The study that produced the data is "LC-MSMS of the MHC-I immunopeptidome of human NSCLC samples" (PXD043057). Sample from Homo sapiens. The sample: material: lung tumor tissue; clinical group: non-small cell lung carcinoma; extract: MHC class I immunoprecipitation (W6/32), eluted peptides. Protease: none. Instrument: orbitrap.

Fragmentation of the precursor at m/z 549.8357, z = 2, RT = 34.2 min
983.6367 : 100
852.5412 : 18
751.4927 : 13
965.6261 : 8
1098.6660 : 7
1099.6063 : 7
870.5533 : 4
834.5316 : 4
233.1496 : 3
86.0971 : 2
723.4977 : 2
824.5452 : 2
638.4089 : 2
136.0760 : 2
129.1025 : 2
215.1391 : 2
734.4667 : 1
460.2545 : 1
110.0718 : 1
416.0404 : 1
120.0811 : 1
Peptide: DPRKKQITL
How sure: probable, 90%
Chemical formula: C48H87N15O14
Calculated mass: 1097.6557 Da
Precursor mass error: +1.0 ppm
Matched intensity: 75%
Bond coverage: 2 of 8
Protein match: Kinesin-like protein KIF26B (KIF26B, Q2KJY2)
Species: Homo sapiens
Measured neutral mass: 1097.657 Da
Fragment annotation: y2 233.1496, y8 983.6367, y2-H2O 215.1391, y8-H2O 965.6261, prec 1098.6660, internal-PRKKQ 638.4089, internal-PRKKQI 751.4927, imm(L/I) 86.0971